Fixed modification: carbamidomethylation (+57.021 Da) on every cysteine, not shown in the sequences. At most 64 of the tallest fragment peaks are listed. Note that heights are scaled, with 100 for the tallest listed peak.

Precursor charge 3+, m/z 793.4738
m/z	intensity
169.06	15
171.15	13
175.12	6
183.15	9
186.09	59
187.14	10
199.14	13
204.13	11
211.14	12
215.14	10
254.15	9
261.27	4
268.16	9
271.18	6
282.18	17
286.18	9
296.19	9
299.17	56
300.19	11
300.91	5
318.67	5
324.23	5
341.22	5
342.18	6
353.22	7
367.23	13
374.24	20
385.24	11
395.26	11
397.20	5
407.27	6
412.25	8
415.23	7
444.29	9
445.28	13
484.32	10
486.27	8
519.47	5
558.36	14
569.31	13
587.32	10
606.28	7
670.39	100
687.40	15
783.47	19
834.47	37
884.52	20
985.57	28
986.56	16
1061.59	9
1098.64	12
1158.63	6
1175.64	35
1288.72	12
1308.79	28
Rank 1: VVTIAPGLFATPLLTTLPEK(ac)VR, near certain, 99%
Chemical formula: C112H188N26O30 | Calculated monoisotopic mass: 2377.3985 Da | Matched intensity: 42% | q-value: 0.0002
Fragment annotation:
- 171.15: a2
- 175.12: y1
- 199.14: b2
- 268.16: int PGL
- 282.18: b3-H2O
- 286.18: int TIA
- 300.19: b3
- 324.23: int PLL
- 385.24: int VTIA
- 395.26: b4-H2O
- 444.29: y3
- 484.32: b5
- 486.27: int PGLFA
- 587.32: int PGLFAT
- 670.39: y5
- 783.47: y6
- 884.52: y7
- 985.57: y8
- 1098.64: y9
- 1308.79: y11

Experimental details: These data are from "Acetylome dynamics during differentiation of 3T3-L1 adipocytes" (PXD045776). The analysed material came from Mus musculus. The study follows how protein lysine acetylation changes during differentiation of mouse 3T3-L1 preadipocytes into mature adipocytes. Cells were sampled at the start of differentiation (day 0), an intermediate stage (day 5) and a terminal stage (day 10) in triplicate, and acetylated peptides were enriched and quantified label-free. Recorded for this sample: strain: 3T3-L1; material: differentiating adipocyte cells; extract: acetyl-lysine peptide immunoaffinity enrichment. The protease here was trypsin. Instrument used: Q Exactive HF.